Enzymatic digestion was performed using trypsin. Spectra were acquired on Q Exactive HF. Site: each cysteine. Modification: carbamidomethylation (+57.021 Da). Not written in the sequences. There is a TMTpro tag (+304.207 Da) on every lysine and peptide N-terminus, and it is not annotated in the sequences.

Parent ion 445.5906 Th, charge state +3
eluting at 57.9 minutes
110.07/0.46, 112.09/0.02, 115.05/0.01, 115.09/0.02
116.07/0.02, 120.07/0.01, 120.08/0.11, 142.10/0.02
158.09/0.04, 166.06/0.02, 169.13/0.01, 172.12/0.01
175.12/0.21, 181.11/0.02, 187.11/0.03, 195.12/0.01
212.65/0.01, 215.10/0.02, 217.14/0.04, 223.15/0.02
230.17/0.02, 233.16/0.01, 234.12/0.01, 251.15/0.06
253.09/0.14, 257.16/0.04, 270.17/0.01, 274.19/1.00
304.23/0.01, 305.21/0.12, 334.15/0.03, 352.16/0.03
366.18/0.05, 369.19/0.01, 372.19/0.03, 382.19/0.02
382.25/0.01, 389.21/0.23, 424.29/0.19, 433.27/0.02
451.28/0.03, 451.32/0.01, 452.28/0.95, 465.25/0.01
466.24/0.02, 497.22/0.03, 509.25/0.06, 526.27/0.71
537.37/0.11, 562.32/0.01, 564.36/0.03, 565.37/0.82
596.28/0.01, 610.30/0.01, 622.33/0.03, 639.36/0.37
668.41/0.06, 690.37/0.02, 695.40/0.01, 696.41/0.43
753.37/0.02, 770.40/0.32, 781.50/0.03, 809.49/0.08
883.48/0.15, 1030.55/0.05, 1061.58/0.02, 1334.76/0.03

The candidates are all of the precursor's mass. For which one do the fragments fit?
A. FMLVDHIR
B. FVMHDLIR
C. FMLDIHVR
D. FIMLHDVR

The answer is D. Match counts for b and y ions: 5 for A, 3 for B, 7 for C and 12 for D.

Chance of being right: 99%
Annotation:
mz,ion
175.12,y1
274.19,y2
389.21,y3
526.27,y4
639.36,y5
770.40,y6
883.48,y7
452.28,b1
565.37,b2
696.41,b3
809.49,b4
1061.58,b6
158.09,y1-NH3
257.16,y2-NH3
372.19,y3-NH3
509.25,y4-NH3
622.33,y5-NH3
753.37,y6-NH3
424.29,a1
537.37,a2
668.41,a3
781.50,a4
1334.76,prec
187.11,internal DV-CO
215.10,internal DV
223.15,internal LH-CO
251.15,internal LH
253.09,internal HD
352.16,internal HDV
366.18,internal LHD
382.19,internal MLH
465.25,internal LHDV
497.22,internal MLHD
110.07,immonium H
112.09,immonium R-NH3
120.08,immonium F
305.21,whole tag